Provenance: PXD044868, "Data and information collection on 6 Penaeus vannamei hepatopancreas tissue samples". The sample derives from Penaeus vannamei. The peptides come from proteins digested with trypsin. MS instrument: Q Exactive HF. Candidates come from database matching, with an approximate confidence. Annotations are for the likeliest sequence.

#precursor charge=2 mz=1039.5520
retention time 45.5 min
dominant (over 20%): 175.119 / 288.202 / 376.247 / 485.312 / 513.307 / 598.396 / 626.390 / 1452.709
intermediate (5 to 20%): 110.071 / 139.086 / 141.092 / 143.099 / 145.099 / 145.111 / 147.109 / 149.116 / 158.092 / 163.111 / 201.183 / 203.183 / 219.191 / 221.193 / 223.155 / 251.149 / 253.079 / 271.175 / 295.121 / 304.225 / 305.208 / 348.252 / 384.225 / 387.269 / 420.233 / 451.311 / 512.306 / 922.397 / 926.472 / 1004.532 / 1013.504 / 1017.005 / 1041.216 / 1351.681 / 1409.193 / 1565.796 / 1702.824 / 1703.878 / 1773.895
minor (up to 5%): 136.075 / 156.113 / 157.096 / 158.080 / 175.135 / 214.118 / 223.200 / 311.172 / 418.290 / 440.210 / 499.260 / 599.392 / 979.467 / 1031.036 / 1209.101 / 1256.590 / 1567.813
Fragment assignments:
ion	m/z
immonium H	110.071
y1-17	158.092
y1	175.119
internal-VN	214.118
internal-HL-28	223.155
internal-HL	251.149
y2-17	271.175
y2	288.202
internal-PVN	311.172
a1	348.252
b1	376.247
internal-PVNE	440.210
a2	485.312
b2	513.307
a3	598.396
b3	626.390
y8	926.472
y9	1013.504
parent-17^2+	1031.036
y11	1256.590
y13	1452.709
y14	1565.796
Top hit: (+304.21)-AHLPVNESFGFTADLR
Certainty: high
Next best: -
Formula: C87[13C]7H144N25[15N]O27
Calculated mass: 2077.0899 Da
Error: -0.2 ppm
Explained intensity: 63%
Bond coverage: 8 of 15
Protein match: Elongation factor 2 (C7M84_017234, A0A423SKS4)
Location: 774-789
Taxon: Penaeus vannamei
Observed mass: 2077.089 Da
Order taken from the database: P4-V5, N6-E7, F9-D14